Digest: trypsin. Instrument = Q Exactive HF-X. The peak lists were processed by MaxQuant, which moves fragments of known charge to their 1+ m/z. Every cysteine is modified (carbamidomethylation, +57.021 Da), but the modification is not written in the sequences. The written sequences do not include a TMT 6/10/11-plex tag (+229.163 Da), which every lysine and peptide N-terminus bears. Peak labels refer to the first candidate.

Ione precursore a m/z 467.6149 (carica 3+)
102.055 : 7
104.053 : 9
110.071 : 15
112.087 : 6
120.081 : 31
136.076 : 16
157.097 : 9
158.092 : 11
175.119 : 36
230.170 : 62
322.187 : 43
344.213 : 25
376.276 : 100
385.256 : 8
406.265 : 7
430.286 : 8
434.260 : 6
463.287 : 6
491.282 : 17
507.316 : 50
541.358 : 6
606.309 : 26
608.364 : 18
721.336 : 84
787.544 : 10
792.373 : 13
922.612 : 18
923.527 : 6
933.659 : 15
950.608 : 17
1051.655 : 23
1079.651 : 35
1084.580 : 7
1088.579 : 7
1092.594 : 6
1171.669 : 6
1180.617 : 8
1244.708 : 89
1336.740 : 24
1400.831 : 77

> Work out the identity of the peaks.
175.119 (y1), 322.187 (y2), 787.544 (b3), 950.608 (b4), 1079.651 (b5), 158.092 (y1-NH3), 922.612 (a4), 1051.655 (a5), 1400.831 (p), 608.364 (KSY internal), 102.055 (imm(E)), 112.087 (imm(R-NH3)), 120.081 (imm(F)), 136.076 (imm(Y)), 230.170 (tag ion)

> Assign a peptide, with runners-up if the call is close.
LKSYEFR (prob. 0.95)